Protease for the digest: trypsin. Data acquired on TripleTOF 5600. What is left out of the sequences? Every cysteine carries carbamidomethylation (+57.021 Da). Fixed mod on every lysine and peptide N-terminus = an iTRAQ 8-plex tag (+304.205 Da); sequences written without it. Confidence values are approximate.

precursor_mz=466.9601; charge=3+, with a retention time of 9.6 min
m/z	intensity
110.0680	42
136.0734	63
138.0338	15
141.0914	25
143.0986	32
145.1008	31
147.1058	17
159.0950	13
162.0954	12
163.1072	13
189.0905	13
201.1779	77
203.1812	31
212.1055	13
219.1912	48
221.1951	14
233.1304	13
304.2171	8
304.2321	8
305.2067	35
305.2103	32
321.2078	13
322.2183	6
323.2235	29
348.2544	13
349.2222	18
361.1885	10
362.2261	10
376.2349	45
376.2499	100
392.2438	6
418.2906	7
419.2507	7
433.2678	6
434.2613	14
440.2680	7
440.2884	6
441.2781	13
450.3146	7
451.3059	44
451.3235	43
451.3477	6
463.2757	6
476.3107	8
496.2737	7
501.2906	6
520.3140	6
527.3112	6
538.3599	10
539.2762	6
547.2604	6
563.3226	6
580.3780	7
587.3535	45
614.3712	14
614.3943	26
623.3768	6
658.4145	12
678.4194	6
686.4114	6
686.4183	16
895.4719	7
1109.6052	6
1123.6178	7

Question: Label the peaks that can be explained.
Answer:
imm Y: 136.0734
intact tag: 305.2103
a1: 348.2544
b1: 376.2499
y1: 451.3235
b3: 587.3535
y2: 614.3712
a4: 658.4145
b4: 686.4114

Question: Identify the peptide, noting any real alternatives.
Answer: APNVVYK - 95%